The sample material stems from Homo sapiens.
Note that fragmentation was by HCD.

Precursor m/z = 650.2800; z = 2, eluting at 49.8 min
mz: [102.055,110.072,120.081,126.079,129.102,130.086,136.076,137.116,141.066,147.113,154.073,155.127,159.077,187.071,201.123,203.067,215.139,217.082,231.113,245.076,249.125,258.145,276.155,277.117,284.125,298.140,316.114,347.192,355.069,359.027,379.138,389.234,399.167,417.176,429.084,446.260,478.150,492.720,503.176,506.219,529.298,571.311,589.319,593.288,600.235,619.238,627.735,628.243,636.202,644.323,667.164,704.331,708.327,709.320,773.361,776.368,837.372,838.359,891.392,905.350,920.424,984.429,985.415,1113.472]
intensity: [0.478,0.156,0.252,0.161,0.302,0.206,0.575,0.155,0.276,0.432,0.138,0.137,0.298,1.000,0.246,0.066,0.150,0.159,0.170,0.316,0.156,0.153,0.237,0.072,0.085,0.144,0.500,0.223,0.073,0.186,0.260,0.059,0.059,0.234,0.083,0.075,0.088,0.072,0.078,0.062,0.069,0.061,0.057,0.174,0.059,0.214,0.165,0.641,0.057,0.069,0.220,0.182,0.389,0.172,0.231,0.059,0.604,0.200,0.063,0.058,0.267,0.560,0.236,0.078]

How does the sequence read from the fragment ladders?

Given a precursor m/z of 650.2800 and a charge of 2+, the neutral mass equals 1298.545 Da.

For the y series, read from the C-terminus and start from water plus a proton (19.018):
y1 147.113: +128.095 = K
y2 276.155: +129.042 = E
y3 347.192: +71.037 = A
y4 446.260: +99.068 = V
y5 593.288: +147.028 = M(+15.99)
y6 708.327: +115.039 = D
y7 837.372: +129.045 = E
y8 984.429: +147.057 = F
y9 1113.472: +129.043 = E
Difference between MH+ and the last y ion: 186.08 = perhaps W, or A + D, or E + G, or S + V (order unknown)

b series from the N-terminal end, starting value H+ (1.007):
b(n) 187.071: +186.064 = perhaps W, or A + D, or E + G (order unknown)
b(n) 316.114: +129.043 = E

That gives [186.064]EFEDM[Oxidation]VAEK; these steps do not settle the rest.

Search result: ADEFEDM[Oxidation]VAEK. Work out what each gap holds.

- AD: calculated 186.064, observed 186.064
Its calculated mass is 1298.534 Da, and the precursor gives 1298.545.

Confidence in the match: good, 90%
Ions assigned: b2 = 187.071, y7 = 837.372, y8 = 984.429, b3 = 316.114, E immonium = 102.055, y1 = 147.113, y6 = 708.327, y1-H2O = 129.102, a2 = 159.077, F immonium = 120.081, y2 = 276.155, y3 = 347.192, y1-NH3 = 130.086, y5 = 593.288, y2-H2O = 258.145, y9 = 1113.472, y4 = 446.260, y8(2+) = 492.720, y6-CH4SO = 644.323, y5-CH4SO = 529.298